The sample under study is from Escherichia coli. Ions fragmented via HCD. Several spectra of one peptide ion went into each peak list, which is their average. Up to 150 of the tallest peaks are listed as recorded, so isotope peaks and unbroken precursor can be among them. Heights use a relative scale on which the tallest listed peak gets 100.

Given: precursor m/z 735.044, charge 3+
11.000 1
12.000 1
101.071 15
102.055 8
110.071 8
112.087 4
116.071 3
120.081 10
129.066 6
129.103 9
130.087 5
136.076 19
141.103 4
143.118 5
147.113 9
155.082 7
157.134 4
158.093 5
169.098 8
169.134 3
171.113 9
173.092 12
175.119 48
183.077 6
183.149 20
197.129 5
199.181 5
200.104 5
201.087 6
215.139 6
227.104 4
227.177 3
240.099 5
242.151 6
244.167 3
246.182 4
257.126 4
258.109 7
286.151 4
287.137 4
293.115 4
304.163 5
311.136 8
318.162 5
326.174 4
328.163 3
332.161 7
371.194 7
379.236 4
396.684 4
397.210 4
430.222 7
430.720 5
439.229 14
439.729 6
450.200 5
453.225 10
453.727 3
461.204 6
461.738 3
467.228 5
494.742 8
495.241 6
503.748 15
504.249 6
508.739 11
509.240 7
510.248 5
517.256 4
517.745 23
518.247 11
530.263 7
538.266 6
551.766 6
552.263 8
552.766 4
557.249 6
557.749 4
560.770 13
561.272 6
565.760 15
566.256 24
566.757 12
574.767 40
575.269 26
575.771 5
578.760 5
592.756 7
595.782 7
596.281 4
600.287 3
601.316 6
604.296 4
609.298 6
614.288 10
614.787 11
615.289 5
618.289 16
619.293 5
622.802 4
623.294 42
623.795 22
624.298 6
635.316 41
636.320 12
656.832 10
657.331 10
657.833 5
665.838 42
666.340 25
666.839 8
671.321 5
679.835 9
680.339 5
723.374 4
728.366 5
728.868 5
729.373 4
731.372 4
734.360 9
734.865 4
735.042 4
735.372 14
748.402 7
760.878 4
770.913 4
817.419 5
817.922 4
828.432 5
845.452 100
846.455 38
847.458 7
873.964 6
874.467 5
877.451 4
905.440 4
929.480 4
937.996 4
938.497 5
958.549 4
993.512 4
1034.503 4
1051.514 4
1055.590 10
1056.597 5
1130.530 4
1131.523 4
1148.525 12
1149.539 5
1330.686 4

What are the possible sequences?
1. EAQQLLALENPLPLPAYER with a potassium ion in place of a proton (+37.956 Da) (unlocalised) (99%)

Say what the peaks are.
{"101.07": "imm Q", "102.06": "a_1", "112.09": "imm R-17", "136.08": "imm Y", "158.09": "y_1-17", "173.09": "a_2", "175.12": "y_1", "183.08": "b_2-18", "201.09": "b_2", "286.15": "y_2-18", "287.14": "y_2-17", "304.16": "y_2", "311.14": "b_3-18", "318.16": "y_5^2+", "328.16": "int(AQQ)", "332.16": "int(PAY)", "379.24": "int(PLPA)", "450.20": "y_3-17", "461.20": "int(PAYE)", "467.23": "y_3", "538.27": "y_4", "618.29": "y_5-17", "619.29": "y_5-17 M+1", "635.32": "y_5", "636.32": "y_5 M+1", "731.37": "y_6-17", "735.04": "parent^3+", "748.40": "y_6", "760.88": "y_13^2+", "817.42": "y_14^2+", "817.92": "y_14^2+ M+1", "828.43": "y_7-17", "845.45": "y_7", "846.46": "y_7 M+1", "847.46": "y_7 M+2", "873.96": "y_15^2+", "874.47": "y_15^2+ M+1", "929.48": "y_16-17^2+", "938.00": "y_16^2+", "938.50": "y_16^2+ M+1", "958.55": "y_8", "993.51": "y_17-17^2+", "1034.50": "b_9", "1055.59": "y_9", "1056.60": "y_9 M+1", "1130.53": "b_10-18", "1131.52": "b_10-17", "1148.53": "b_10", "1149.54": "b_10 M+1"}

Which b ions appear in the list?
b2, b9 and b10.